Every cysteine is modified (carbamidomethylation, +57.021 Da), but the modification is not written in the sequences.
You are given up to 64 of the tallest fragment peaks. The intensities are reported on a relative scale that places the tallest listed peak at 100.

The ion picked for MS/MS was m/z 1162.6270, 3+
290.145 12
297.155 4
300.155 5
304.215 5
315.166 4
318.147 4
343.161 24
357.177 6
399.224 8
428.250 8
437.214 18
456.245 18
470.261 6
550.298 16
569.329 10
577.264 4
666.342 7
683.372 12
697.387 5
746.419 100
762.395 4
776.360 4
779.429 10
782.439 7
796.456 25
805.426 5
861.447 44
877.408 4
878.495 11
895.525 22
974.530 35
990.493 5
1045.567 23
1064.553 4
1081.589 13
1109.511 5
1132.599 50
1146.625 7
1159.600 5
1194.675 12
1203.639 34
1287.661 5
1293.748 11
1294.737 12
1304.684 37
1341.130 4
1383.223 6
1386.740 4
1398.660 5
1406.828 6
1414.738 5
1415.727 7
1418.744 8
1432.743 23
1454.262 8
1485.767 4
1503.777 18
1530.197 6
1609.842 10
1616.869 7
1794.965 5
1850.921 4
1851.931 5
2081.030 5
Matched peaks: 290.145 is y2+; 300.155 is int. GEL; 315.166 is a3+; 343.161 is b3+; 357.177 is int. DQI; 399.224 is int. LVGE; 428.250 is a4+; 437.214 is y3+; 456.245 is b4+; 470.261 is int. DQII; 550.298 is y4+; 569.329 is b5+; 666.342 is b6-NH3+; 683.372 is b6+; 746.419 is y6+; 779.429 is b7-NH3+; 796.456 is b7+; 861.447 is y7+; 878.495 is b8-NH3+; 895.525 is b8+; 974.530 is y8+; 1045.567 is y9+; 1064.553 is b10-NH3+; 1081.589 is b10+; 1132.599 is y10+; 1194.675 is b11+; 1203.639 is y11+; 1287.661 is y12-NH3+; 1293.748 is b12+; 1304.684 is y12+; 1406.828 is b13+; 1414.738 is y13-H2O+; 1415.727 is y13-NH3+; 1432.743 is y13+; 1485.767 is y14-H2O+; 1503.777 is y14+; 1616.869 is y15+; 1850.921 is y17+; 1851.931 is y17+ M+1
Peptide matches:
1) VDQIINLVGELVITQSM(ox)LAQTASALDPVLFDR | high
Precursor error: +3.0 ppm
Explained intensity: 83%
Bonds covered: 24 of 31
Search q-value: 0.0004
Species: Cupriavidus necator
Precursor neutral mass: 3484.859 Da
Order not fixed by the main ion series: V1-Q3, G9-E10, T14-Q15, S16-M17, P27-V28, D31-R32

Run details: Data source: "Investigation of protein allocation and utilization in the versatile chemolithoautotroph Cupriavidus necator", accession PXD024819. Sample source (organism): Cupriavidus necator H16. Recorded for this sample: strain: H16 (DSM 428); genome: GCA_000009285.2; material: whole cells; setting: chemostat steady state; medium: minimal medium, ammonium limitation (fructose carbon source); dilution rate: 0.20 per hour. The digestion used trypsin. The mass spectrometer used was Q Exactive HF, with HCD as the fragmentation method.